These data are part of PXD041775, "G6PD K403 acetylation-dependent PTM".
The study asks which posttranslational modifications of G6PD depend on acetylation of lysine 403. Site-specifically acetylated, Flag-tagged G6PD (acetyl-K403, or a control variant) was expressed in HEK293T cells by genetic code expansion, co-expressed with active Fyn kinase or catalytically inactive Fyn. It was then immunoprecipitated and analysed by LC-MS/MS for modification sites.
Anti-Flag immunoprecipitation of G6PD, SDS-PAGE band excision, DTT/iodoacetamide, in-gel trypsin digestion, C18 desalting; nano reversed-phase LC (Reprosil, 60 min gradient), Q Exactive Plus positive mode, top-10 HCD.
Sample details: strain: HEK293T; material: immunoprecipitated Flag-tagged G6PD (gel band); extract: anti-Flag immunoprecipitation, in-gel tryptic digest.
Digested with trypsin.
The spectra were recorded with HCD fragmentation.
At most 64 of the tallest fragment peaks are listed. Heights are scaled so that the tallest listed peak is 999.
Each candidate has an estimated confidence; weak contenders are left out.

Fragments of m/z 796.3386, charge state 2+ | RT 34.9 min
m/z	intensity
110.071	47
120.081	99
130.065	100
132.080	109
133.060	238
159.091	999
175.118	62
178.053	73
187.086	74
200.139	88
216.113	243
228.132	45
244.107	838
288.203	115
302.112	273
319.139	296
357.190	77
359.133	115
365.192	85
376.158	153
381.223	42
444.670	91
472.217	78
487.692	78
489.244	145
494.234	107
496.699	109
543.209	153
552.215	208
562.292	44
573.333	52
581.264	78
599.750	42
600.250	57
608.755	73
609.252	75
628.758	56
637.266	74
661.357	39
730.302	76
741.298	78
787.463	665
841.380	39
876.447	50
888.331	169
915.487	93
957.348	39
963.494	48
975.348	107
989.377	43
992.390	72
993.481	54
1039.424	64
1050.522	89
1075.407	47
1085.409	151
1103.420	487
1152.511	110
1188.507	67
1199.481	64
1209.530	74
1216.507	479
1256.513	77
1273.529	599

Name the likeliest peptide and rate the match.
NIHESC[+57.0215]M[+15.9949]SQIGWN, probability 0.99

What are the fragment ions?
133.060 -> y1 +N, 319.139 -> y2 +W, 376.158 -> y3 +G, 489.244 -> y4 +I, 228.132 -> b2 +NI, 365.192 -> b3 +H, 494.234 -> b4 +E, 581.264 -> b5 +S, 741.298 -> b6 +C[+57.0215], 888.331 -> b7 +M[+15.9949], 444.670 -> b7++, 1103.420 -> b9 +SQ, 552.215 -> b9++, 1216.507 -> b10 +I, 608.755 -> b10++, 1273.529 -> b11 +G, 637.266 -> b11++, 730.302 -> b12++ +W, 302.112 -> y2-NH3, 359.133 -> y3-NH3, 472.217 -> y4-NH3, 957.348 -> b8-H2O, 1039.424 -> b9-CH4SO, 1085.409 -> b9-H2O, 543.209 -> b9-H2O++, 1152.511 -> b10-CH4SO, 1199.481 -> b10-NH3, 599.750 -> b10-H2O++, 1209.530 -> b11-CH4SO, 628.758 -> b11-NH3++, 200.139 -> a2, 1188.507 -> a10, 216.113 -> internal GW-CO, 244.107 -> internal GW, 357.190 -> internal IGW, 110.071 -> Imm-H, 159.091 -> Imm-W, 600.250 -> b10-H2O++ iso1, 609.252 -> b10++ iso1

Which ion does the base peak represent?
m/z 159.091 is assigned as Imm-W, that is, the immonium ion of tryptophan.

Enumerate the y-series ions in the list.
y1, y2, y3 and y4.